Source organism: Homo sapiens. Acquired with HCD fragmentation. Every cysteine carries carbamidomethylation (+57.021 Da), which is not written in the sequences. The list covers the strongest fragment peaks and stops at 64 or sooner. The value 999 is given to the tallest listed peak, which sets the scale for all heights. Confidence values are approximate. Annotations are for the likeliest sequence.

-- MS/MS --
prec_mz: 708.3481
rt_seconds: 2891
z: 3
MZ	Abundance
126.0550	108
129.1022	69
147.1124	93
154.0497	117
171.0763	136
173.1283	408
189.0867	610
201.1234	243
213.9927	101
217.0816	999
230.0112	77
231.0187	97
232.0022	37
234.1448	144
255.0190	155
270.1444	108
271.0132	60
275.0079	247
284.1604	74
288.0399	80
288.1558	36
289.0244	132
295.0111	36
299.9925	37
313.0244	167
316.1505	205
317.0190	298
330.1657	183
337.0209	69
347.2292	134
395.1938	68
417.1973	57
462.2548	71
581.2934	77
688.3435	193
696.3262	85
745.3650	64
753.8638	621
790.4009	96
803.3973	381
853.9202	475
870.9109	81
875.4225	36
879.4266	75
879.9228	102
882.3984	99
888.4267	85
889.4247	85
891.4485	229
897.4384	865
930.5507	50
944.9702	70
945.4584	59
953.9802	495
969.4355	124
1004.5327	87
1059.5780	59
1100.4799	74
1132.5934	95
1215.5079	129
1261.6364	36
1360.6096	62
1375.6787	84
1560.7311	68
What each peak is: b_2 (217.0816), y_16++ (897.4384), y_13++ (753.8638), a_2 (189.0867), y_17++ (953.9802), y_15++ (853.9202), int. LS-CO (173.1283), y_14++ (803.3973), int. LS (201.1234), y_8 (891.4485), int. DLS (316.1505), y_12++ (688.3435), b_3 (330.1657), y_2 (234.1448), y_3 (347.2292), int. STV-H2O (270.1444), y_7 (790.4009), y_10 (1132.5934), y_1 (147.1124), y_9 (1004.5327), y_16-H2O++ (888.4267), y_12 (1375.6787), y_4 (462.2548), y_17-H2O++ (944.9702), y_1-H2O (129.1022), b_4 (417.1973), int. STV (288.1558), y_11 (1261.6364)
Leading candidate: SELSTVMNEQITGRDDLSK
Confidence: 0.99
Modifications: none | Elemental formula: C86H147N25O35S | Error: +0.6 ppm | Explained intensity: 68% | Protein match: Dedicator of cytokinesis protein 10 (DOCK10, Q96BY6) | Residues: 2139-2157 | Observed mass: 2122.022 Da